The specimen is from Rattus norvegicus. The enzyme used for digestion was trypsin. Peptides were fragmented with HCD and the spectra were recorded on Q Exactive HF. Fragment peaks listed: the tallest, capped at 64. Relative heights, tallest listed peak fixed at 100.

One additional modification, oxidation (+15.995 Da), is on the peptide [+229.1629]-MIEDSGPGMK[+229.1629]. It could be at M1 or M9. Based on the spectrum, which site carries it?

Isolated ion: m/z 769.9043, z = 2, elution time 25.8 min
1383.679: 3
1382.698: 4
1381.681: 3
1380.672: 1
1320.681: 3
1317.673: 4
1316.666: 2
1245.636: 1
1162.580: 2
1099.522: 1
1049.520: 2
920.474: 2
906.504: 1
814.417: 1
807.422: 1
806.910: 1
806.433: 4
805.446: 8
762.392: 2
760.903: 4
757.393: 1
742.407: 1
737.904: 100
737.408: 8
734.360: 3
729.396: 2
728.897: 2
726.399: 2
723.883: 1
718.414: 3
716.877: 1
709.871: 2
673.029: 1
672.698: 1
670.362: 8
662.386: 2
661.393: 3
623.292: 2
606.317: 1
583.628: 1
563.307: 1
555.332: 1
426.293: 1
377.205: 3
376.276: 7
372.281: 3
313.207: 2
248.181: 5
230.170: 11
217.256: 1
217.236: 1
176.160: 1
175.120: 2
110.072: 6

On the basis of y4 at 661.393, b4 at 734.360 and y6 at 805.446, the site that fits is M1, not M9. [+229.1629]-M[+15.9949]IEDSGPGMK[+229.1629], modified at M1.

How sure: firm, 99%
Interpreted peaks:
- 230.17: whole tag
- 376.28: y1
- 377.21: b1
- 426.29: b2-64
- 555.33: b3-64
- 661.39: y4
- 670.36: b4-64
- 718.41: y5
- 734.36: b4
- 737.90: prec-64(2+)
- 757.39: b5-64
- 760.90: prec-18(2+)
- 805.45: y6
- 814.42: b6-64
- 920.47: y7
- 1049.52: y8